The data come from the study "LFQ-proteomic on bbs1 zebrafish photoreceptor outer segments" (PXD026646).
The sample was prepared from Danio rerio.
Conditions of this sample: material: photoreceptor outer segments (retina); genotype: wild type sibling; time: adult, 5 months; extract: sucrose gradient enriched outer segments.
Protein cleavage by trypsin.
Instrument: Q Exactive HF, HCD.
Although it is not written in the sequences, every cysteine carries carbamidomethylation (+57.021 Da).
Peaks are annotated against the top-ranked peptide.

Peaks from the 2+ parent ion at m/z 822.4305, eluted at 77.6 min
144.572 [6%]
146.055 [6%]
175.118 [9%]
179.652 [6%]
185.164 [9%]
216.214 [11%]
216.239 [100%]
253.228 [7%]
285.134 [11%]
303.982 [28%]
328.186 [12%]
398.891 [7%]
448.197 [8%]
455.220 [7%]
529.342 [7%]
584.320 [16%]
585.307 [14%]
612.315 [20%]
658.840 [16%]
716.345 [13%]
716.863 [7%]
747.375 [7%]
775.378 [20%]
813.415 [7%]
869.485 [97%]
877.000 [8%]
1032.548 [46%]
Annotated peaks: 175.118 y1; 185.164 a2; 285.134 int FH; 328.186 b3; 448.197 int FHY; 529.342 y4; 584.320 a5; 585.307 y9++; 612.315 b5; 658.840 y10++; 775.378 b6; 869.485 y7; 1032.548 y8
Peptide: VIDFHYPNELLQR
How sure: 0.99
Intensity explained: 56%; Bonds covered: 6 of 12; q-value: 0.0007; Protein match: Glutamate decarboxylase 2 (gad2, F1R9E8); Residues: 130-142; Species: Danio rerio; Order not fixed by the main ion series: V1-D3, P7-E9, L10-Q12